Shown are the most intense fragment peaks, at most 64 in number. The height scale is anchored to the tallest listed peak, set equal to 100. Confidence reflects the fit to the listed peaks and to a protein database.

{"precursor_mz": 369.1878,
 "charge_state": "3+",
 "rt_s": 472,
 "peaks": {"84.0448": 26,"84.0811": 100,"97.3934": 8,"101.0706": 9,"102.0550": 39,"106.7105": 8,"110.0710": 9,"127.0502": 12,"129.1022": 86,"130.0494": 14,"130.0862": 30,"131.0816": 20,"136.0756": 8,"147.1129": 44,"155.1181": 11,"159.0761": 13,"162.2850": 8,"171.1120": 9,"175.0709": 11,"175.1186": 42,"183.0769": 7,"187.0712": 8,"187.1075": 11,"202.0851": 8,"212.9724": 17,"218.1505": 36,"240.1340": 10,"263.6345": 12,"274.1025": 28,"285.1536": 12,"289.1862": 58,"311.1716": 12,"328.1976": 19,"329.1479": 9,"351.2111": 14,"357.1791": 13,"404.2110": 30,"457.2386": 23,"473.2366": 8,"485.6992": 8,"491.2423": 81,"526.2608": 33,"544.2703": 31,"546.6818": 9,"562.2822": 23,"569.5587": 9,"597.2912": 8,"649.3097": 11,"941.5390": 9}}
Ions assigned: {"84.0448": "immonium E-H2O", "84.0811": "immonium K-NH3", "101.0706": "immonium Q", "102.0550": "immonium E", "129.1022": "y1-H2O+", "130.0862": "y1-NH3+", "131.0816": "int. SA-CO", "147.1129": "y1+", "159.0761": "int. SA", "187.0712": "int. DA", "218.1505": "y2+", "240.1340": "b2-NH3+", "263.6345": "b5-H2O++", "274.1025": "int. ASD", "289.1862": "y3+", "311.1716": "b3-NH3+", "328.1976": "b3+", "404.2110": "y4+", "457.2386": "b4+", "473.2366": "y5-H2O+", "491.2423": "y5+", "526.2608": "b5-H2O+", "544.2703": "b5+", "562.2822": "y6+", "597.2912": "b6-H2O+", "649.3097": "y7+"}
Match: KQAESASDAAK - 99%
Modified residues: none
Chemical formula: C44H76N14O19
Cleavages seen: 8 of 10
Source protein: B-cell receptor-associated protein (BCAP31, Q5E9F1)
Residues: 138-148
Organism: Bos taurus

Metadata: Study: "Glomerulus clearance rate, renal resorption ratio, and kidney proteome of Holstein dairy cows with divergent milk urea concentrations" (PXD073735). Taxon: Bos taurus. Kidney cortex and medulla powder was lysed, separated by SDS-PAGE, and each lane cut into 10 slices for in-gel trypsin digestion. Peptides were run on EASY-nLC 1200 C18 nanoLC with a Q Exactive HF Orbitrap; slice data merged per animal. Experimental condition: strain: German Holstein; material: kidney cortex and medulla; medium: total mixed ration, 15% crude protein. Protease for the digest: trypsin. Instrument of acquisition: Q Exactive HF.